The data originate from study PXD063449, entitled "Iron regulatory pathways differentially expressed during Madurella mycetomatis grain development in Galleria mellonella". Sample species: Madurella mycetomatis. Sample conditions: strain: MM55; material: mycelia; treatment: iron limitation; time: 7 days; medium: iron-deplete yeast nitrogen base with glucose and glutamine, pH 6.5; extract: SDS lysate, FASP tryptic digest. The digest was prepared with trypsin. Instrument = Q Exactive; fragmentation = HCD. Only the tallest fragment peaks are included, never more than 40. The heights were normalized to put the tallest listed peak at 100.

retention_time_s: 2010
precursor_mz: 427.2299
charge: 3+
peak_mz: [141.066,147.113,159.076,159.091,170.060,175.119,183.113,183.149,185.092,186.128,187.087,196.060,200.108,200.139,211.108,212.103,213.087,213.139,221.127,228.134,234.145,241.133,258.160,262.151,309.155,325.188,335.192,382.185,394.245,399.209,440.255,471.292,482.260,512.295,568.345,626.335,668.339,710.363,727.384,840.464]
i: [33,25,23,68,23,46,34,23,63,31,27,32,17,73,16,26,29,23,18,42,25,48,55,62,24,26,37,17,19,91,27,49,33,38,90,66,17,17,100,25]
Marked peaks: 175.119 [y1 +R], 262.151 [y2 +S], 399.209 [y3 +H], 200.108 [y3++], 512.295 [y4 +L], 626.335 [y5 +N], 727.384 [y6 +T], 840.464 [y7 +L], 213.087 [b2 +DP], 382.185 [y3-NH3], 710.363 [y6-NH3], 185.092 [a2], 325.188 [internal PLN]
Top hit: DPLNLTNLHSR
Confidence: 99%
Not ruled out: none
Theoretical neutral mass: 1278.6680 Da
Precursor error: -0.1 ppm
Explained intensity: 39%
Protein's organism: Madurella mycetomatis
Order not shown by the fragments: D1-P2, L3-N4